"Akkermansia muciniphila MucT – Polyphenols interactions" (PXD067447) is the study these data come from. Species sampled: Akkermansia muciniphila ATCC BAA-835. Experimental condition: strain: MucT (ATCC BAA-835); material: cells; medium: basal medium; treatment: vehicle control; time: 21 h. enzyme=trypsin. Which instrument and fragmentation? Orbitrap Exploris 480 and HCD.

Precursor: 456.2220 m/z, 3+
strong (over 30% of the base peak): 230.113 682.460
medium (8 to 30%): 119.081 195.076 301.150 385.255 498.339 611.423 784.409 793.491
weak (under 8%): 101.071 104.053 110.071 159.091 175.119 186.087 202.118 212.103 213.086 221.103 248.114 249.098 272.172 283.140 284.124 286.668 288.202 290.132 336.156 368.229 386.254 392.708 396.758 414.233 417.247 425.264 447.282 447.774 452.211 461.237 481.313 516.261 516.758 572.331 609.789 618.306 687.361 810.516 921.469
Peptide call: MWQHPDFHIR
ID confidence: confident, 99%
PTMs: none; Chemical formula: C63H87N19O14S; Monoisotopic mass: 1365.6401 Da; Error: +3.0 ppm; Share of listed intensity explained: 17%; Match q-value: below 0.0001; Neutral mass: 1365.644 Da
What each peak is: 101.071 = immonium Q, 104.053 = immonium M, 110.071 = immonium H, 159.091 = immonium W, 175.119 = y(1), 286.668 = y(4)(2+), 288.202 = y(2), 290.132 = a(2), 392.708 = y(6)(2+), 425.264 = y(3), 461.237 = y(7)(2+), 516.261 = y(8)-H2O(2+), 516.758 = y(8)-NH3(2+), 572.331 = y(4), 609.789 = y(9)-NH3(2+), 618.306 = y(9)(2+), 687.361 = y(5), 784.409 = y(6), 921.469 = y(7)
Apparently also in the isolation window: TQAILPLR, 2+, precursor 456.29. Ions: 230.113 = b(2), 301.150 = b(3), 385.255 = y(3), 414.233 = b(4), 498.339 = y(4), 611.423 = y(5), 682.460 = y(6), 810.516 = y(7)